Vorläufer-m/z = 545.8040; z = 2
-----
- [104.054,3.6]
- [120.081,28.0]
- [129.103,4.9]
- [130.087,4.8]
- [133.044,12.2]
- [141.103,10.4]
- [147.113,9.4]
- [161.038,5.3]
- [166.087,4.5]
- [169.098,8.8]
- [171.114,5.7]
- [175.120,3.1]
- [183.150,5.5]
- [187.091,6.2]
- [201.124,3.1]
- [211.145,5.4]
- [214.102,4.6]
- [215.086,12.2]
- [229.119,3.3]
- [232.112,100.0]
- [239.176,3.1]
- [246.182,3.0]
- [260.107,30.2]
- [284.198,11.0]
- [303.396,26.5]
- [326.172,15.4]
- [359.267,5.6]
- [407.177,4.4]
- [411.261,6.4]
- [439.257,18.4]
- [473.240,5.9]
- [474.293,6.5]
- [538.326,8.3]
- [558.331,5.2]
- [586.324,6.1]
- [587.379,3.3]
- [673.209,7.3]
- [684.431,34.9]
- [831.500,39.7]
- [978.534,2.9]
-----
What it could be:
1) C[+57.0215]VFPLDLVK	very strong
Elemental formula: C51H83N11O13S; Precursor error: +3.8 ppm; Bond coverage: 7 of 8; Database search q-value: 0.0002; Source protein: Mitochondrial glutamate carrier 2 (GC1, Q9VGF7); Organism: Drosophila melanogaster; Neutral mass: 1089.593 Da; Cleavage: one end was not made by the enzyme; Order not shown by the fragments: C1-V2
Assignments: 120.08 [imm F] | 129.10 [y1-H2O] | 130.09 [y1-NH3] | 133.04 [a1] | 147.11 [y1] | 183.15 [internal PL-CO] | 201.12 [internal LD-CO] | 211.15 [internal PL] | 229.12 [internal LD] | 232.11 [a2] | 246.18 [y2] | 260.11 [b2] | 326.17 [internal PLD] | 359.27 [y3] | 407.18 [b3] | 439.26 [internal PLDL] | 473.24 [internal FPLD] | 474.29 [y4] | 538.33 [internal PLDLV] | 587.38 [y5] | 684.43 [y6] | 831.50 [y7]

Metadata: Source species: Drosophila melanogaster. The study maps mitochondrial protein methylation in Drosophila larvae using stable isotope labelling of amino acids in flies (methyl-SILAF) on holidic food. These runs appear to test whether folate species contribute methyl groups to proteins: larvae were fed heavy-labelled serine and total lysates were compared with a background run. Proteolysis was carried out with trypsin. The technique used to fragment the peptides was HCD.